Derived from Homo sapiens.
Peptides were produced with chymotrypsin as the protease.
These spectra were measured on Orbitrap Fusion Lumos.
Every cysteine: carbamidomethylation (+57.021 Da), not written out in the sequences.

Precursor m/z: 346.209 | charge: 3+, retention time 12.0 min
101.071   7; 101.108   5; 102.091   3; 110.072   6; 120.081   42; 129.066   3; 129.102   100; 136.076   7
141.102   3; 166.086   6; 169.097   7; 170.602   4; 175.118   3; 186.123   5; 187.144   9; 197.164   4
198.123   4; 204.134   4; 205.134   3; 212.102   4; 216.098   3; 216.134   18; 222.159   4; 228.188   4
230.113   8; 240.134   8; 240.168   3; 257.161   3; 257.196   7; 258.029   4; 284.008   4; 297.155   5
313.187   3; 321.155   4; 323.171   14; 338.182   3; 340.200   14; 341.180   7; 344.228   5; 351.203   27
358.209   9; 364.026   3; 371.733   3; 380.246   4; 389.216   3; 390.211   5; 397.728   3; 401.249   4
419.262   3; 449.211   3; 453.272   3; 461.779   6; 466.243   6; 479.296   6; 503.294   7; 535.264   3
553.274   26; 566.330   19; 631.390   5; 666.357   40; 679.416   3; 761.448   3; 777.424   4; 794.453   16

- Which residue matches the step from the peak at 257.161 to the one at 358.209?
  The spacing of 101.048 matches threonine (T), whose residue mass is 101.048.

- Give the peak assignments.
  101.108 a1; 120.081 b3-H2O²⁺; 166.086 y1; 169.097 b2-NH3; 170.602 b4-H2O²⁺; 186.123 b2; 212.102 int GAT-H2O; 230.113 int GAT; 240.134 b3-NH3; 257.161 b3; 341.180 b4-NH3; 344.228 int SKK; 351.203 y3; 358.209 b4; 401.249 int SKKG; 479.296 y4; 566.330 y5; 679.416 y6

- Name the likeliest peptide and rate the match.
  1. KGATISKKGF, probability 99%

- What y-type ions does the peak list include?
  y1, y3, y4, y5 and y6.